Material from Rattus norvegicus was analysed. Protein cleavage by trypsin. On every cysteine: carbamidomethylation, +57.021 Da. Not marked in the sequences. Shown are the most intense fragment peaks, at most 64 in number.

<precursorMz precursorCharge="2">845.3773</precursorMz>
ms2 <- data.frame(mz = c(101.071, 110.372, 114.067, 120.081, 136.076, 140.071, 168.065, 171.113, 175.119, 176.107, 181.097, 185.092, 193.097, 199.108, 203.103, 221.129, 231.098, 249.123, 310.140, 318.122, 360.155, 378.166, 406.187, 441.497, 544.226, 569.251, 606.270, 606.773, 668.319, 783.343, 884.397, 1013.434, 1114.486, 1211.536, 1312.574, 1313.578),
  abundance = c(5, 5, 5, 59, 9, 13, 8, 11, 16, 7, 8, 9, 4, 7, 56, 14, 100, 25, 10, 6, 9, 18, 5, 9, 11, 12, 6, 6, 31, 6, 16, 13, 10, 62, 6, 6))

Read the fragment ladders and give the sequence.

Converting the precursor at m/z 845.3773 (2+) to neutral mass gives 1688.740 Da.

From a start of water plus a proton (19.018), the y ions read from the C-terminal end:
y1 175.119: +156.101 = R
y3 406.187: +231.068 = a gap consistent with A + C(+57.02)
y4 569.251: +163.064 = Y
y5 668.319: +99.068 = V
y6 783.343: +115.024 = D
y7 884.397: +101.054 = T
y8 1013.434: +129.037 = E
y9 1114.486: +101.052 = T
y10 1211.536: +97.050 = P
y11 1312.574: +101.038 = T
Difference between MH+ and the last y ion: 377.17 = residues left unassigned

Stepping through the b ions from the N-terminus, beginning from a proton (1.007):
b2 231.098: +230.091 = a gap consistent with E + T, or M + V
b3 378.166: +147.068 = F

What the steps support is [230.091 Da]FTPTETDVY[231.068 Da]R; they leave the rest open.

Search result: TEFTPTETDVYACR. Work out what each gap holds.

230.091: TE, 230.090 by calculation
231.068: AC(cam), 231.068 by calculation
The whole peptide comes to 1688.735 Da, against 1688.740 measured.

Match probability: 0.99
Fragment matches: 231.098 = b_2; 1211.536 = y_10; 120.081 = Imm-F; 203.103 = a_2; 668.319 = y_5; 249.123 = internal FT; 378.166 = b_3; 175.119 = y_1; 884.397 = y_7; 221.129 = internal FT-CO; 1013.434 = y_8; 569.251 = y_4; 544.226 = internal PTETD; 171.113 = internal TP-CO; 1114.486 = y_9; 360.155 = b_3-H2O; 136.076 = Imm-Y; 181.097 = internal TP-H2O; 199.108 = internal TP; 1313.578 = y_11 isotope; 1312.574 = y_11; 783.343 = y_6; 318.122 = y_2-NH3; 606.773 = y_10++ isotope; 606.270 = y_10++; 406.187 = y_3